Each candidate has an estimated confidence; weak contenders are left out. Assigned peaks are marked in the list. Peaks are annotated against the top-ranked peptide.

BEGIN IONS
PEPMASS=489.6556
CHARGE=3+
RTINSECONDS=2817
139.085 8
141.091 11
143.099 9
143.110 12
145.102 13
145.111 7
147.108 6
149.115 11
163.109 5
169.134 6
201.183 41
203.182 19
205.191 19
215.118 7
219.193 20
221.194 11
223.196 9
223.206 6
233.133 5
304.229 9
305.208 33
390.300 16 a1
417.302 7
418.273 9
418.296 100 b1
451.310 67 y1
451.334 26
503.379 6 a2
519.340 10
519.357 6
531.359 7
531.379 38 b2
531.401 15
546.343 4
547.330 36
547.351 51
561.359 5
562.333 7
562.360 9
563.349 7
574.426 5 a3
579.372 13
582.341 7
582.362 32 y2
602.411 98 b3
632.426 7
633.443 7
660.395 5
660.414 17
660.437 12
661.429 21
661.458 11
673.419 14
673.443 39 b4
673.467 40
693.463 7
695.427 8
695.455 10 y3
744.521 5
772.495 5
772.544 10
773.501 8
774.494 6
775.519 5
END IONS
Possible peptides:
  [+304.2054]-ILAAVIMK[+304.2054]	0.99
Modifications: an iTRAQ 8-plex tag on the N-terminus and an iTRAQ 8-plex tag on K8
Monoisotopic mass: 1465.9516 Da
Precursor mass error: -4.5 ppm
Intensity explained: 38%
Backbone bonds with an ion: 7 of 7
Protein match: Adenosine deaminase RNA specific (ADAR, A0ABI7YZ95)
Protein positions: 777-784
Species: Felis catus

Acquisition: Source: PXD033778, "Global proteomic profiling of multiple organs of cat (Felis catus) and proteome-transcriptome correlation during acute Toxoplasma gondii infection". Sample species: Felis catus. The sample: time: 7 days post-infection. Proteins were subjected to digestion with trypsin. Instrument = TripleTOF 5600.